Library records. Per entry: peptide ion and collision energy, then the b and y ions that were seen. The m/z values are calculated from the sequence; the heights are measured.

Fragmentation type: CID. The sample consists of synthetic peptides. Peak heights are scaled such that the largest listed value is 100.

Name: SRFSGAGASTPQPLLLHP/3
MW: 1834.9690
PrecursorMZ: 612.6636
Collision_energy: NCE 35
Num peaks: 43
240.152 1 y4^2
244.140 1 b2
253.130 6 y2
268.135 1 b5^2
303.653 1 b6^2
332.164 1 b7^2
345.221 11 y6^2
366.214 5 y3
367.683 5 b8^2
391.209 1 b3
411.199 6 b9^2
457.777 100 y8^2
461.723 17 b10^2
478.241 1 b4
479.298 5 y4
508.300 8 y9^2
510.249 1 b11^2
535.262 3 b5
551.816 3 y10^2
574.278 22 b12^2
587.335 77 y11^2
592.382 2 y5
606.299 3 b6
651.364 1 y13^2
663.321 2 b7
679.347 5 b14^2
679.875 3 y14^2
689.434 22 y6
723.391 1 y15^2
734.358 8 b8
735.889 7 b15^2
792.431 22 b16^2
796.925 1 y16^2
817.493 2 y7
821.390 3 b9
860.960 9 b17^2
874.976 1 y17^2
914.546 60 y8
922.438 38 b10
1015.594 3 y9
1019.490 1 b11
1102.625 2 y10
1147.549 3 b12

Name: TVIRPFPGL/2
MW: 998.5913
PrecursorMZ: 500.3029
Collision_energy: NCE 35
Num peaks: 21
189.123 1 y2
201.123 28 b2
284.184 1 b5^2
286.176 80 y3
314.207 3 b3
343.703 1 y6^2
357.719 1 b6^2
400.245 5 y7^2
406.245 17 b7^2
433.245 1 y4
434.756 17 b8^2
449.779 1 y8^2
470.309 21 b4
530.297 16 y5
567.361 2 b5
686.398 13 y6
714.430 93 b6
799.482 100 y7
811.482 1 b7
868.504 7 b8
898.551 1 y8

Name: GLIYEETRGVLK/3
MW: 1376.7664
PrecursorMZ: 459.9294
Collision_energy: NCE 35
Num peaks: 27
147.113 1 y1
171.113 6 b2
180.136 1 y3^2
260.197 1 y2
284.197 4 b3
286.698 1 y5^2
337.221 2 y6^2
359.265 1 y3
401.743 1 y7^2
416.287 1 y4
447.260 1 b4
466.264 3 y8^2
481.751 1 b8^2
510.261 1 b9^2
547.796 51 y9^2
559.796 1 b10^2
572.388 1 y5
576.303 1 b5
604.338 100 y10^2
616.338 1 b11^2
673.436 1 y6
705.345 1 b6
802.478 1 y7
806.393 1 b7
931.521 1 y8
1019.516 1 b9
1118.584 1 b10

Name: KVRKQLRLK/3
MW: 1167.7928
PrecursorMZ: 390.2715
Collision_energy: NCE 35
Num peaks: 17
147.113 1 y1
192.640 1 b3^2
256.687 1 b4^2
260.197 2 y2
320.716 5 b5^2
329.224 4 y5^2
377.258 2 b6^2
416.298 1 y3
455.309 2 b7^2
471.322 11 y7^2
511.851 4 b8^2
512.367 87 b4
520.856 100 y8^2
529.382 4 y4
640.425 1 b5
657.441 1 y5
785.536 1 y6

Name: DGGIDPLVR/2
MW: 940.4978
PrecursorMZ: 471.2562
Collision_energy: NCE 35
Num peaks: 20
173.056 3 b2
175.119 3 y1
230.077 16 b3
242.666 1 y4^2
274.187 2 y2
300.179 1 y5^2
343.161 35 b4
356.721 2 y6^2
385.232 4 y7^2
387.271 1 y3
413.743 2 y8^2
458.188 14 b5
484.324 31 y4
555.241 1 b6
599.351 100 y5
668.325 1 b7
712.435 8 y6
767.393 5 b8
769.457 4 y7
826.478 1 y8

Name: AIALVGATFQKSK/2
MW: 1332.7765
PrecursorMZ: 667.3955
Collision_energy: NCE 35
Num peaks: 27
234.145 3 y2
256.166 17 b3
362.240 4 y3
369.250 15 b4
405.229 1 y7^2
433.740 3 y8^2
468.318 9 b5
483.274 10 y9^2
490.298 4 y4
525.340 3 b6
539.816 12 y10^2
575.335 41 y11^2
594.343 1 b12^2
596.377 4 b7
631.877 2 y12^2
637.367 8 y5
697.424 2 b8
738.414 13 y6
809.452 16 y7
844.493 2 b9
866.473 100 y8
965.541 46 y9
972.551 3 b10
1078.625 5 y10
1100.646 2 b11
1149.663 7 y11
1187.678 5 b12

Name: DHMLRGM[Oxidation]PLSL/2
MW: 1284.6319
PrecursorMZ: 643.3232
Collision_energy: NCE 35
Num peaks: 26
219.134 7 y2
253.093 11 b2
327.163 1 b5^2
332.218 2 y3
384.134 2 b3
395.218 1 y7^2
429.191 74 b7^2
429.271 74 y4
451.760 1 y8^2
477.718 29 b8^2
497.218 1 b4
517.280 3 y9^2
534.260 84 b9^2
576.306 1 y5
577.776 97 b10^2
585.810 24 y10^2
653.319 1 b5
710.340 2 b6
789.429 1 y7
857.376 100 b7
902.513 1 y8
954.428 1 b8
1033.553 14 y9
1067.512 11 b9
1154.545 1 b10
1170.612 1 y10

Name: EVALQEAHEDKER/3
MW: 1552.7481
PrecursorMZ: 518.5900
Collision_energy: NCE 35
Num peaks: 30
175.119 1 y1
216.632 2 y3^2
229.118 2 b2
274.145 4 y4^2
300.155 1 b3
304.162 1 y2
338.667 2 y5^2
407.196 8 y6^2
413.239 1 b4
432.257 1 y3
439.722 1 b8^2
442.715 65 y7^2
507.236 61 y8^2
541.298 1 b5
547.283 1 y4
571.265 100 y9^2
625.804 1 b11^2
627.807 20 y10^2
663.326 66 y11^2
670.341 1 b6
676.326 1 y5
690.326 2 b12^2
712.860 1 y12^2
741.378 1 b7
813.385 1 y6
878.437 1 b8
884.422 1 y7
1007.479 1 b9
1013.465 1 y8
1122.506 1 b10

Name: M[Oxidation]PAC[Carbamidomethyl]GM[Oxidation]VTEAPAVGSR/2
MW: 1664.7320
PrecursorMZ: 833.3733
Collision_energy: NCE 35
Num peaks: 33
245.095 3 b2
262.151 1 y2
316.133 4 b3
319.172 27 y3
418.241 8 y4
444.233 1 y9^2
476.163 8 b4
489.278 3 y5
533.185 2 b5
567.285 1 y11^2
586.331 100 y6
657.368 59 y7
675.811 8 y13^2
680.220 7 b6
711.329 21 y14^2
759.856 17 y15^2
779.288 23 b7
786.410 28 y8
880.336 6 b8
887.458 62 y9
986.527 22 y10
1009.379 18 b9
1080.416 35 b10
1133.562 8 y11
1177.469 1 b11
1190.583 27 y12
1248.506 4 b12
1347.574 18 b13
1350.614 32 y13
1404.596 2 b14
1421.651 5 y14
1491.628 2 b15
1518.704 2 y15